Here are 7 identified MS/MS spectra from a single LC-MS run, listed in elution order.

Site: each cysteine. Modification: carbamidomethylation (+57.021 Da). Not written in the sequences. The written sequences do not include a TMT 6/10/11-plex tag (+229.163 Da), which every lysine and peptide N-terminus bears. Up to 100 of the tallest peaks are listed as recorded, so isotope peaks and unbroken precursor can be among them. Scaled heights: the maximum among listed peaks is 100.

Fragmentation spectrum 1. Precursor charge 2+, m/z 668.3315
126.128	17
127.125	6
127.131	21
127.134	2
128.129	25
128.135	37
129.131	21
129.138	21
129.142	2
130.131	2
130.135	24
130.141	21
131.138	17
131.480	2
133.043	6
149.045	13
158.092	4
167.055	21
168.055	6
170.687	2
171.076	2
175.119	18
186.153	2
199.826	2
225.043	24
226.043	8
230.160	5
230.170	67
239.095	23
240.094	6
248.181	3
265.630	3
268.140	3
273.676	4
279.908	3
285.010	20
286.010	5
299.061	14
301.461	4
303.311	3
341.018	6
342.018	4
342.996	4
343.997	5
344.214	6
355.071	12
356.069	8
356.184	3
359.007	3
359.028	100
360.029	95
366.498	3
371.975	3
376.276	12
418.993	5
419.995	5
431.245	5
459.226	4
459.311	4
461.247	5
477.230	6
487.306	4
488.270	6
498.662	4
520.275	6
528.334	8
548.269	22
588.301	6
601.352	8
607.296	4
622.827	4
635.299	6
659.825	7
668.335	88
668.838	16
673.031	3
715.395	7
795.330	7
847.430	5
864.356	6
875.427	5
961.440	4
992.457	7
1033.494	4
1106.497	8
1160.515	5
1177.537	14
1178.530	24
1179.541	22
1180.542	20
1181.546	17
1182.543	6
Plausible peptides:
1. NSGLNCGTQR, fairly high
PTMs: only the fixed ones | Cleavages seen: 8 of 9 | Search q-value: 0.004 | Order not shown by the fragments: G7-T8
Marked peaks:
tag reporter 126.128
tag reporter 127.125
tag reporter 127.131
tag reporter 127.134
tag reporter 128.129
tag reporter 128.135
tag reporter 129.131
tag reporter 129.138
tag reporter 129.142
tag reporter 130.131
tag reporter 130.135
tag reporter 130.141
tag reporter 131.138
immonium C(cam) 133.043
y1-NH3 158.092
y1 175.119
cleaved tag 230.170
b1 344.214
b2 431.245
y4 461.247
b3 488.270
b4 601.352
parent-NH3++ 659.825
parent++ 668.335
parent++ isotope 668.838
b5 715.395
a6 847.430
b6 875.427
y9 992.457
b8 1033.494

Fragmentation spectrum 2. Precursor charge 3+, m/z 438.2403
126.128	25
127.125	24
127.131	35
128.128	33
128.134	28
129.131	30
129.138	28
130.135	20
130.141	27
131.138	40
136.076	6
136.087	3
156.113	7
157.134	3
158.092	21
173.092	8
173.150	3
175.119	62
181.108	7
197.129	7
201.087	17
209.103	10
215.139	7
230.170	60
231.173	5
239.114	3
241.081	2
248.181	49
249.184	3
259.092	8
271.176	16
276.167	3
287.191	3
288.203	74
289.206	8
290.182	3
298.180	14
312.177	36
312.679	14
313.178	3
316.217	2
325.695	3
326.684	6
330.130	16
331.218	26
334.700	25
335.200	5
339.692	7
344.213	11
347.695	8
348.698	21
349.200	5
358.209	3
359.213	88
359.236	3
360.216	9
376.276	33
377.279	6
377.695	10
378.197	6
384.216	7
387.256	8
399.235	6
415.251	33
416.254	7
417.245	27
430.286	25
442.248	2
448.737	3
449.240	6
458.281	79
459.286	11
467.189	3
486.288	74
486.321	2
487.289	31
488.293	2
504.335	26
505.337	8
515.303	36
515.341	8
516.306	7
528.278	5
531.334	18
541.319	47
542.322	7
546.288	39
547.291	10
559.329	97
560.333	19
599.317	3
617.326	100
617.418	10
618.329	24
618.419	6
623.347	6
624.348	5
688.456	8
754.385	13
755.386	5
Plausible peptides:
1. EVTHAEEIR, high
PTMs: only the fixed ones | Cleavages seen: 8 of 8 | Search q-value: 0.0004 | Order not shown by the fragments: none
Marked peaks:
tag reporter 126.128
tag reporter 127.125
tag reporter 127.131
tag reporter 128.128
tag reporter 128.134
tag reporter 129.131
tag reporter 129.138
tag reporter 130.135
tag reporter 130.141
tag reporter 131.138
y1-NH3 158.092
int(AE-CO) 173.092
y1 175.119
int(HA-CO) 181.108
int(AE) 201.087
int(HA) 209.103
cleaved tag 230.170
cleaved tag isotope 231.173
int(TH) 239.114
int(EE-H2O) 241.081
int(EE) 259.092
y2-NH3 271.176
y2 288.203
y2 isotope 289.206
int(AEE) 330.130
a1 331.218
b4-H2O++ 339.692
b4++ 348.698
b4++ isotope 349.200
b1 359.213
b1 isotope 360.216
y6++ 377.695
y6++ isotope 378.197
b5++ 384.216
y3-H2O 399.235
y3 417.245
a2 430.286
b6++ 448.737
b2 458.281
b2 isotope 459.286
int(HAEE) 467.189
y4-H2O 528.278
a3 531.334
b3-H2O 541.319
b3-H2O isotope 542.322
y4 546.288
y4 isotope 547.291
b3 559.329
b3 isotope 560.333
y5-H2O 599.317
y5 617.326
y5 isotope 618.329
y6 754.385
y6 isotope 755.386
Probable co-eluting peptide: NAAHAIQK (3+, m/z 437.60): y1 376.276, b2 415.251, b3 486.288, y2 504.335, y3 617.418, b4 623.347, y4 688.456

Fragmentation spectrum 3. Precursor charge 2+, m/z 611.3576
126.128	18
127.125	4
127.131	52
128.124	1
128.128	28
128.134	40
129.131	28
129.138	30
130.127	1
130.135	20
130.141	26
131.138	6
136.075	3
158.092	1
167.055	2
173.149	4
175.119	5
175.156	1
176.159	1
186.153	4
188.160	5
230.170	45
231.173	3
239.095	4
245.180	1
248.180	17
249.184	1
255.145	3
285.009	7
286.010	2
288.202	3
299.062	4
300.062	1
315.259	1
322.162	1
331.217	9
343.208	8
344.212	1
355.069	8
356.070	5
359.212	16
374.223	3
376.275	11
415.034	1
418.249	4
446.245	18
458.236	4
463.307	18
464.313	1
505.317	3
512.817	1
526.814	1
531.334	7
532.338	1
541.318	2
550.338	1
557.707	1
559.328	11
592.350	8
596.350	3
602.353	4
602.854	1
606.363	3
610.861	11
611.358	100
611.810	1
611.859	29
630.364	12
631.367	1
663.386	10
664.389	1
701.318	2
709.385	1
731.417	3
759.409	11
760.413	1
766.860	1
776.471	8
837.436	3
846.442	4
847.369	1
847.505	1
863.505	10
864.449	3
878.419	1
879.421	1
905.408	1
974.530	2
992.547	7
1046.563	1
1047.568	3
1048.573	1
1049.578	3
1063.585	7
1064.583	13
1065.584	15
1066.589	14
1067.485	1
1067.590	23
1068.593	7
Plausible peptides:
1. ESIAESK, high
PTMs: only the fixed ones | Cleavages seen: 6 of 6 | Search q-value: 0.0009 | Order not shown by the fragments: none
Marked peaks:
tag reporter 126.128
tag reporter 127.125
tag reporter 127.131
tag reporter 128.124
tag reporter 128.128
tag reporter 128.134
tag reporter 129.131
tag reporter 129.138
tag reporter 130.135
tag reporter 130.141
tag reporter 131.138
cleaved tag 230.170
cleaved tag isotope 231.173
a1 331.217
b1 359.212
y1 376.275
a2 418.249
b2 446.245
y2 463.307
y2 isotope 464.313
a3 531.334
a3 isotope 532.338
b3-H2O 541.318
b3 559.328
y3 592.350
parent-H2O++ 602.353
parent-H2O++ isotope 602.854
parent++ 611.358
parent++ isotope 611.859
b4 630.364
b4 isotope 631.367
y4 663.386
y4 isotope 664.389
a5 731.417
b5 759.409
b5 isotope 760.413
y5 776.471
b6 846.442
y6 863.505

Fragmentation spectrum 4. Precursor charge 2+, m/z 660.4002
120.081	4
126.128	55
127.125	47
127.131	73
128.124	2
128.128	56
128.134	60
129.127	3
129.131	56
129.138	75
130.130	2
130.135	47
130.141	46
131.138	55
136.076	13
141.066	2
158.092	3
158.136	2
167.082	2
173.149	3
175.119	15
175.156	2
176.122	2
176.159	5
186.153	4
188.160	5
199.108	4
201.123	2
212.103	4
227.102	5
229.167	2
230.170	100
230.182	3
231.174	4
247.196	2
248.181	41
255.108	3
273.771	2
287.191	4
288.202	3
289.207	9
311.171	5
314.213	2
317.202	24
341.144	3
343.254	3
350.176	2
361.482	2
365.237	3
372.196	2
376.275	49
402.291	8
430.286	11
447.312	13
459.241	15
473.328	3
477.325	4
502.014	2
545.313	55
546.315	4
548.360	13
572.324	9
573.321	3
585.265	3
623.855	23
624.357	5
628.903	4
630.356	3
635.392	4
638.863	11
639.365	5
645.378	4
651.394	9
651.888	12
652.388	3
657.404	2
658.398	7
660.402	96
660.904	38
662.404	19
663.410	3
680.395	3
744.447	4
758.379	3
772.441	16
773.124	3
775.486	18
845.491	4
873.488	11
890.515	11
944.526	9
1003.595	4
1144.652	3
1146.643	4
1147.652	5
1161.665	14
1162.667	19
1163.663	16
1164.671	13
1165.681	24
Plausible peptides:
1. SLDINTAK, high
PTMs: only the fixed ones | Cleavages seen: 7 of 7 | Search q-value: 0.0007 | Order not shown by the fragments: none
Marked peaks:
tag reporter 126.128
tag reporter 127.125
tag reporter 127.131
tag reporter 128.124
tag reporter 128.128
tag reporter 128.134
tag reporter 129.127
tag reporter 129.131
tag reporter 129.138
tag reporter 130.130
tag reporter 130.135
tag reporter 130.141
tag reporter 131.138
cleaved tag 230.170
cleaved tag isotope 231.174
a1 289.207
b1 317.202
y1 376.275
a2 402.291
b2 430.286
y2 447.312
b3 545.313
b3 isotope 546.315
y3 548.360
y4-NH3 645.378
parent-H2O++ 651.394
parent-NH3++ 651.888
parent-NH3++ isotope 652.388
b4 658.398
parent++ 660.402
parent++ isotope 660.904
y4 662.404
y4 isotope 663.410
a5 744.447
b5 772.441
y5 775.486
a6 845.491
b6 873.488
y6 890.515
b7 944.526
y7 1003.595

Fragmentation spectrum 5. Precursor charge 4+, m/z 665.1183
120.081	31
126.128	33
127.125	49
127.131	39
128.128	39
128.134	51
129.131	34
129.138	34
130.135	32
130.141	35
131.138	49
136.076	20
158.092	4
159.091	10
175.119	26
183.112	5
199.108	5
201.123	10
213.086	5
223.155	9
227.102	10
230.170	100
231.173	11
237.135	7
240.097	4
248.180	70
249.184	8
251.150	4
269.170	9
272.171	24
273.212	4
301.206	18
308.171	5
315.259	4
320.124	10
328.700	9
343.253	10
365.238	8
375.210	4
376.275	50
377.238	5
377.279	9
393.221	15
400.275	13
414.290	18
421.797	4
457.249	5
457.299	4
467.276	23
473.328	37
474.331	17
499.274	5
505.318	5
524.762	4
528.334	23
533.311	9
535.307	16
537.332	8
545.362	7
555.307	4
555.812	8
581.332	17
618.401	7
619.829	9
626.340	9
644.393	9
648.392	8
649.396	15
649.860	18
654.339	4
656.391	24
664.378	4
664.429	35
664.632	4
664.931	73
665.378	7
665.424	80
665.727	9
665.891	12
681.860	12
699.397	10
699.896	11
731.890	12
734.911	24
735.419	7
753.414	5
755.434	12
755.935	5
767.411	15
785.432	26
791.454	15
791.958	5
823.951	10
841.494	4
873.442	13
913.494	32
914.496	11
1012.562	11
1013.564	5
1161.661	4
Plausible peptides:
1. ALNQEQVIAVHIDNGFM[Oxidation]RK, high
PTMs: oxidation on M17 | Cleavages seen: 10 of 18 | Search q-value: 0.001 | Order not shown by the fragments: I8-V10, H11-D13, N14-R18
Marked peaks:
immonium F 120.081
tag reporter 126.128
tag reporter 127.125
tag reporter 127.131
tag reporter 128.128
tag reporter 128.134
tag reporter 129.131
tag reporter 129.138
tag reporter 130.135
tag reporter 130.141
tag reporter 131.138
cleaved tag 230.170
cleaved tag isotope 231.173
a1 273.212
b1 301.206
int(AVH) 308.171
y1 376.275
y1 isotope 377.279
b2 414.290
y6-CH4SO++ 467.276
y6++ 499.274
b3 528.334
y9-CH4SO++ 649.860
b4 656.391
y9++ 681.860
b5 785.432
b6 913.494
b6 isotope 914.496
b7 1012.562
b7 isotope 1013.564
y8-CH4SO 1161.661

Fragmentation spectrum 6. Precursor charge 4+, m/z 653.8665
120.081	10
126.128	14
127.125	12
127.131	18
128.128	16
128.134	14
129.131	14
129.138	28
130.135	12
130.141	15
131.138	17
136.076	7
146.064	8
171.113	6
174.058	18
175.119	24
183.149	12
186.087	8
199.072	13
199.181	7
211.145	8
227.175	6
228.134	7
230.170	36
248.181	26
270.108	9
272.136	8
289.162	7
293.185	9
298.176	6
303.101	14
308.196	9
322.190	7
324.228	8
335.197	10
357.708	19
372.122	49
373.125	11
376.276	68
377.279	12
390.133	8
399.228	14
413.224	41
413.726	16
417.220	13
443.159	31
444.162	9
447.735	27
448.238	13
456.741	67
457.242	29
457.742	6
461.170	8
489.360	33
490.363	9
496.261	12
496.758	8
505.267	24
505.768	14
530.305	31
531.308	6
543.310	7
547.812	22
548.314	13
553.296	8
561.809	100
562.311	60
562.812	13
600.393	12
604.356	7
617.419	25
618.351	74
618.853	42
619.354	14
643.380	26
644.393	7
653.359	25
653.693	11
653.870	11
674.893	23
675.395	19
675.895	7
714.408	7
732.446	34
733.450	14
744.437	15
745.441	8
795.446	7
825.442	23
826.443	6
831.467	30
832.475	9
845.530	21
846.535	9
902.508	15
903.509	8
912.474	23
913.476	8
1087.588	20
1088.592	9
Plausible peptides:
1. NAQM[Oxidation]AQSPILLLGGAASTLLQNR, high
PTMs: oxidation on M4 | Cleavages seen: 9 of 22 | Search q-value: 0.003 | Order not shown by the fragments: N1-Q3, M4-L12, G13-A15, T18-L19
Marked peaks:
tag reporter 126.128
tag reporter 127.125
tag reporter 127.131
tag reporter 128.128
tag reporter 128.134
tag reporter 129.131
tag reporter 129.138
tag reporter 130.135
tag reporter 130.141
tag reporter 131.138
y1 175.119
cleaved tag 230.170
y2-NH3 272.136
y2 289.162
y3 417.220
y4 530.305
y4 isotope 531.308
b3 543.310
parent++++ 653.870
y6 744.437
y6 isotope 745.441
b6-CH4SO 825.442
b6-CH4SO isotope 826.443
y7 831.467
y7 isotope 832.475
y8 902.508
y8 isotope 903.509
b7-CH4SO 912.474
b7-CH4SO isotope 913.476
y11 1087.588
y11 isotope 1088.592

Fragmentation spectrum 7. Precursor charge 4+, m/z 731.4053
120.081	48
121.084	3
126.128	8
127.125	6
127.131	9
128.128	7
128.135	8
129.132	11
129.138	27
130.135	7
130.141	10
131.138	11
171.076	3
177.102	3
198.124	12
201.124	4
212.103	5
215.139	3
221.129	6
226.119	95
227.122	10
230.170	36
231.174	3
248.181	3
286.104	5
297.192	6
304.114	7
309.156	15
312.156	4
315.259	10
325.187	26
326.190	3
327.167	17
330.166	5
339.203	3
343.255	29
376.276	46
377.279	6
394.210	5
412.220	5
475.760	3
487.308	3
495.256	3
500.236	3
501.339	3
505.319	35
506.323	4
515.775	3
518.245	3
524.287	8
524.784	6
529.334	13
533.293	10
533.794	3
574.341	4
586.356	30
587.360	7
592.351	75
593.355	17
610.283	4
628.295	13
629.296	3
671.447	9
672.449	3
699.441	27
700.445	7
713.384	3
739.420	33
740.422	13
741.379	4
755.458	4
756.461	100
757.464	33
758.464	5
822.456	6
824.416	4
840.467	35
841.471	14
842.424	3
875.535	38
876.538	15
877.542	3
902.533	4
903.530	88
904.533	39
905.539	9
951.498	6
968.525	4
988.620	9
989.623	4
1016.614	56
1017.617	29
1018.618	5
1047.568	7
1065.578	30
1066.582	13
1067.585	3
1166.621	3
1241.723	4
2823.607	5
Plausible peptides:
1. IWGLGFLPQVSTDLTPQTFSEK, high
PTMs: only the fixed ones | Cleavages seen: 16 of 21 | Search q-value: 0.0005 | Order not shown by the fragments: P8-Q9, V10-L14
Marked peaks:
immonium F 120.081
immonium F isotope 121.084
tag reporter 126.128
tag reporter 127.125
tag reporter 127.131
tag reporter 128.128
tag reporter 128.135
tag reporter 129.132
tag reporter 129.138
tag reporter 130.135
tag reporter 130.141
tag reporter 131.138
int(PQ-CO) 198.124
int(LT) 215.139
int(PQ) 226.119
int(PQ) isotope 227.122
cleaved tag 230.170
cleaved tag isotope 231.174
int(STD-H2O) 286.104
int(STD) 304.114
int(TPQ-H2O) 309.156
int(TDL-H2O) 312.156
a1 315.259
int(PQV) 325.187
int(PQV) isotope 326.190
int(TPQ) 327.167
int(TDL) 330.166
int(LPQ) 339.203
b1 343.255
y1 376.276
y1 isotope 377.279
y5-NH3++ 412.220
y6-H2O++ 475.760
y2-H2O 487.308
a2 501.339
y2 505.319
y2 isotope 506.323
y7-H2O++ 524.287
y7-H2O++ isotope 524.784
b2 529.334
y7++ 533.293
y7++ isotope 533.794
y3-H2O 574.341
b3 586.356
b3 isotope 587.360
y3 592.351
y3 isotope 593.355
int(PQVSTD) 628.295
int(PQVSTD) isotope 629.296
a4 671.447
a4 isotope 672.449
b4 699.441
b4 isotope 700.445
y4 739.420
y4 isotope 740.422
b5 756.461
b5 isotope 757.464
b5 2nd isotope 758.464
y5-H2O 822.456
y5 840.467
y5 isotope 841.471
a6 875.535
a6 isotope 876.538
a6 2nd isotope 877.542
b6 903.530
b6 isotope 904.533
b6 2nd isotope 905.539
y6-NH3 951.498
y6 968.525
a7 988.620
a7 isotope 989.623
b7 1016.614
b7 isotope 1017.617
b7 2nd isotope 1018.618
y7-H2O 1047.568
y7 1065.578
y7 isotope 1066.582
y7 2nd isotope 1067.585
y8 1166.621
b9 1241.723

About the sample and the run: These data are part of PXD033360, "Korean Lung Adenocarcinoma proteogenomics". The origin of the sample is Homo sapiens. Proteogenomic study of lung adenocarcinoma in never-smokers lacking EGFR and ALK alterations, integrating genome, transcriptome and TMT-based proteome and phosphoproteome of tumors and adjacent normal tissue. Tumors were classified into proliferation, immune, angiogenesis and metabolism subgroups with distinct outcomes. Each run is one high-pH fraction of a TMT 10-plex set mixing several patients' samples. Experimental condition: material: lung tissue; clinical group: never-smoker lung adenocarcinoma without EGFR or ALK alteration; extract: tryptic peptides, high-pH reversed-phase fraction, global proteome; fraction: 2. Cleavage enzyme: trypsin. Instrument and fragmentation method: Q Exactive, HCD.